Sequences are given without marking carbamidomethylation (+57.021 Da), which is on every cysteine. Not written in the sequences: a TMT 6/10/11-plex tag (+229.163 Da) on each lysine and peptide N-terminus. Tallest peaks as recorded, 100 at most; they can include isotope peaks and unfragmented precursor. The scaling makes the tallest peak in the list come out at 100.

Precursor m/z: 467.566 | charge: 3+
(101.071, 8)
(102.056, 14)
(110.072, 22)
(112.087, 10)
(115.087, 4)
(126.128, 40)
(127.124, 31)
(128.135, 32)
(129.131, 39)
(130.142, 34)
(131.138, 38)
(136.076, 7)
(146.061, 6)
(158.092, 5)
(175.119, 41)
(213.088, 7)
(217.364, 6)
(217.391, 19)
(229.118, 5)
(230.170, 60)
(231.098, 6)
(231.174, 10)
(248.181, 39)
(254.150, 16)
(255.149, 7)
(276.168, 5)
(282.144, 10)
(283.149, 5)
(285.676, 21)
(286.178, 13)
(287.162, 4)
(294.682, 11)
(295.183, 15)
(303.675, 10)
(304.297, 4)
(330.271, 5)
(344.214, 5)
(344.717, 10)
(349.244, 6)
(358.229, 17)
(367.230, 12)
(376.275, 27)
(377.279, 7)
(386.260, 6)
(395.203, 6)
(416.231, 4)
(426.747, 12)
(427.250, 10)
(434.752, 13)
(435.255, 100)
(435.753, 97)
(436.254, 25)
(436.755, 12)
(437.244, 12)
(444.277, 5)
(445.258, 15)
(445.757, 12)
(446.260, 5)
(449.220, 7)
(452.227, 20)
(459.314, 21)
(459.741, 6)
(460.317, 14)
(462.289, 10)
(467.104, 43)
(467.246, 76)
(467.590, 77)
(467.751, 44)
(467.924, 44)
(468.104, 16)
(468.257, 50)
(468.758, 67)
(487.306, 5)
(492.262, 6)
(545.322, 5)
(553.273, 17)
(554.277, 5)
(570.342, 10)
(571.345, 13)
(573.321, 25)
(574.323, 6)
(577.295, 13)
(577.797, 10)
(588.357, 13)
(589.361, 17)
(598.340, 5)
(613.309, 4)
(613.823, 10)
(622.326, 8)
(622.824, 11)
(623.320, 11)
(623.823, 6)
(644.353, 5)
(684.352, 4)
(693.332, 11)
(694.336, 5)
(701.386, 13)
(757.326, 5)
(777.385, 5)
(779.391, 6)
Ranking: {"GASQAGM[Oxidation]TGYGR": "90%"}
Modifications: oxidation on M7
Calculated mass: 1399.6717 Da
Intensity explained: 29%
Stretches of unproven order: G1-A2, Y10-G11
Peak identities: 230.170 [intact tag], 175.119 [y1], 126.128 [reporter], 129.131 [reporter], 131.138 [reporter], 130.142 [reporter], 128.135 [reporter], 127.124 [reporter], 573.321 [b4], 452.227 [y4], 553.273 [y5], 358.229 [b2], 445.258 [b3], 701.386 [b6], 693.332 [y7-CH4SO], 231.174 [intact tag iso1], 112.087 [R-NH3 immonium], 101.071 [Q immonium], 136.076 [Y immonium], 574.323 [b4 iso1], 395.203 [y3], 158.092 [y1-NH3], 757.326 [y7], 644.353 [b5], 545.322 [a4], 554.277 [y5 iso1], 446.260 [b3 iso1], 694.336 [y7-CH4SO iso1], 684.352 [b6-NH3]

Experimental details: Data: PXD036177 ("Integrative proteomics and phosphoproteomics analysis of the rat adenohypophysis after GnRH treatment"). Organism(s): Rattus norvegicus. The proteins underwent trypsin digestion. Tandem mass spectra were obtained on Q Exactive HF by means of HCD fragmentation.